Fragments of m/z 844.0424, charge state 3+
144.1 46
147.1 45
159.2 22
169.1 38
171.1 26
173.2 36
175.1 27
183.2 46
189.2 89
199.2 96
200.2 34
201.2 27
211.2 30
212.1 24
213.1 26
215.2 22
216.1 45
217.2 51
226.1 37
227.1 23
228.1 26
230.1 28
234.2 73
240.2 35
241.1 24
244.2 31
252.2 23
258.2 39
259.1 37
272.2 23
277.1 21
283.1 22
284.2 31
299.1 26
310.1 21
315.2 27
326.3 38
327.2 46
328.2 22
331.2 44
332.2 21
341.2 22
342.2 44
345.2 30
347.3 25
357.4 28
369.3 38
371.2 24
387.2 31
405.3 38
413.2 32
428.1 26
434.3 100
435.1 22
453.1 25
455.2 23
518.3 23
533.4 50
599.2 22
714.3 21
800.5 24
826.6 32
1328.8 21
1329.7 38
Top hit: DTQESDEM(+15.99)HIDYTSSELVSISK
Reliability: 90%
Modified residues: oxidation on M8
Formula: C104H164N26O45S
Calculated monoisotopic mass: 2529.1065 Da
Mass error: -0.4 ppm
Matched intensity: 29%
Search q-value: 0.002
Neutral mass: 2529.105 Da
Stretches of unproven order: D1-T2, E4-I10, D11-L17
Annotated peaks:
434.3	y_4
199.2	b_2-H2O
189.2	a_2
234.2	y_2
217.2	b_2
533.4	y_5
327.2	b_3-H2O
147.1	y_1
345.2	b_3
347.3	y_3
1328.8	y_12

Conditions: The specimen is from Apis mellifera. The sample: material: hemocytes; extract: cell-surface tryptic shaving peptides. The protease used was trypsin. Which instrument and fragmentation? Orbitrap Exploris 240 and HCD. Expect fragment mass errors of up to 0.5 m/z.